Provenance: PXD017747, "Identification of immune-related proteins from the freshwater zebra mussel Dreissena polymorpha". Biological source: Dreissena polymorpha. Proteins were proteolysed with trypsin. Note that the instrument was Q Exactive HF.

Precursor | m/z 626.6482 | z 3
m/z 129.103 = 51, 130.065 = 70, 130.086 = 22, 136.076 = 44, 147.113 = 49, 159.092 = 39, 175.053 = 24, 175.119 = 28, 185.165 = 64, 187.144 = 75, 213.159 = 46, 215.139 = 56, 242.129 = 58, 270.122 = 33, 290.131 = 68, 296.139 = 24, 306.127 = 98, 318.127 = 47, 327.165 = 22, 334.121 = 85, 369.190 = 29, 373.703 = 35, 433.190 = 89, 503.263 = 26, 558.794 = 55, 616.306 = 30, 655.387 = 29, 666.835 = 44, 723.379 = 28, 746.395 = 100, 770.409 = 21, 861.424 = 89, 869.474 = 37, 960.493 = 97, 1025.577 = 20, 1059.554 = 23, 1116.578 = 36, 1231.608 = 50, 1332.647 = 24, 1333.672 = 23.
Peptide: M(ox)WVLTNGVVDSRPC(cam)VK selected as M+1
Confidence: 90%
Alternative assignments: none close
Formula: C81H133N23O24S2 | Explained intensity: 63% | Cleavages seen: 9 of 15 | Neutral mass: 1876.923 Da (M+1 peak) | Order not shown by the fragments: M1-W2, L4-N6, S11-R12, P13-V15
Matched peaks: 129.103 -> y1-H2O+, 130.086 -> y1-NH3+, 147.113 -> y1+, 159.092 -> Imm-W, 185.165 -> VL-CO internal, 187.144 -> LT-CO internal, 213.159 -> VL internal, 215.139 -> LT internal, 270.122 -> b2-CH4SO+, 306.127 -> a2+, 334.121 -> b2+, 369.190 -> b3-CH4SO+, 373.703 -> y6++, 433.190 -> b3+, 503.263 -> y4+, 558.794 -> y10++, 746.395 -> y6+, 861.424 -> y7+, 960.493 -> y8+, 1059.554 -> y9+, 1116.578 -> y10+